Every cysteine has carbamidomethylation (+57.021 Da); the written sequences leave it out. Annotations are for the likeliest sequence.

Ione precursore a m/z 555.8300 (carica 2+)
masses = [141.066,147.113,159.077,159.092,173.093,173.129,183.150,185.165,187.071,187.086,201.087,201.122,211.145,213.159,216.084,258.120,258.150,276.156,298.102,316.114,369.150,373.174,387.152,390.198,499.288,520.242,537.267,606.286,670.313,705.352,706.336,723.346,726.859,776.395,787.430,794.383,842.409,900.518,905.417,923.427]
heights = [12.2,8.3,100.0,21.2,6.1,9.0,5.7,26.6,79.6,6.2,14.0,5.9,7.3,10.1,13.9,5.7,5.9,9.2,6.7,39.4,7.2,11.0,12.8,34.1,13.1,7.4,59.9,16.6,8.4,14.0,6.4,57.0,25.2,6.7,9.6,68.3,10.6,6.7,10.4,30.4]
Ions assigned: 147.11 -> y1 +K; 787.43 -> y7; 900.52 -> y8 +L; 499.29 -> y9(2+) +P; 211.15 -> b2 +LP; 201.12 -> y2-NH3; 183.15 -> a2
Peptide: LPLLQEAQAK, fairly confident, 90%
Mods: none
Precursor mass error: +0.9 ppm
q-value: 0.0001
Protein match: 5'-nucleotidase domain containing 3 (NT5DC3, F1MYW0)
Location: 536-545
Order not fixed by the main ion series: L4-A9

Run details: Source organism: Bos taurus. Sample details: material: hypothalamic arcuate nucleus. The proteins underwent trypsin digestion. Data were collected with HCD fragmentation on Q Exactive HF.